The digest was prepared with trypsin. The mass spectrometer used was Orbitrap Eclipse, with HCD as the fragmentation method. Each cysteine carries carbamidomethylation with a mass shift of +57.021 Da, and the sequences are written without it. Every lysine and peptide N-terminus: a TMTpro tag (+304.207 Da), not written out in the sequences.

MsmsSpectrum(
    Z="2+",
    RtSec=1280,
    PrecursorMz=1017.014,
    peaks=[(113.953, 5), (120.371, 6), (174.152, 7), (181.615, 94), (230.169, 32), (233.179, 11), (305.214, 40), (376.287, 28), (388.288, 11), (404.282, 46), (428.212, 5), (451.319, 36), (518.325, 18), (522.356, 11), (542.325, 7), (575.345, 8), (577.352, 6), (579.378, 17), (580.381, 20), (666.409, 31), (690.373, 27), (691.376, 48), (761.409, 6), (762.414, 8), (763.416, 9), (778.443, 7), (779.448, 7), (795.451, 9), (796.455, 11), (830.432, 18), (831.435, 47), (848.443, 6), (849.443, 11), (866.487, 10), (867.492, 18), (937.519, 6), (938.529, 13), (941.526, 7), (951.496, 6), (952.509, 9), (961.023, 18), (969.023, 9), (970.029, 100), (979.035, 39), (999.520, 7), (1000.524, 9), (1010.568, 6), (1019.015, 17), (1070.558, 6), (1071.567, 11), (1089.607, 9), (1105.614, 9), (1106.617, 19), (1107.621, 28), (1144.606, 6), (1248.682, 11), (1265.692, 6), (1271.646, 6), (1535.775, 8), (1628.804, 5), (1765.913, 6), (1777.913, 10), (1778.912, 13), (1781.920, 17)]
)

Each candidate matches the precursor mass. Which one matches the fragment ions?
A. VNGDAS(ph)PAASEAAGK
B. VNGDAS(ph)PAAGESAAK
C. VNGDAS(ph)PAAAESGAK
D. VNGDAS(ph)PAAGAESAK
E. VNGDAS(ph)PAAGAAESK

Candidate C. Per candidate, the matched b and y ions number 11 for A, 10 for B, 13 for C, 10 for D and 9 for E.

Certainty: 0.99
Identified fragments: 451.319 y1 | 522.356 y2 | 579.378 y3 | 666.409 y4 | 795.451 y5 | 866.487 y6 | 937.519 y7 | 1105.614 y9 | 404.282 b1 | 518.325 b2 | 575.345 b3 | 690.373 b4 | 761.409 b5 | 830.432 b6-98 | 376.287 a1 | 305.214 intact tag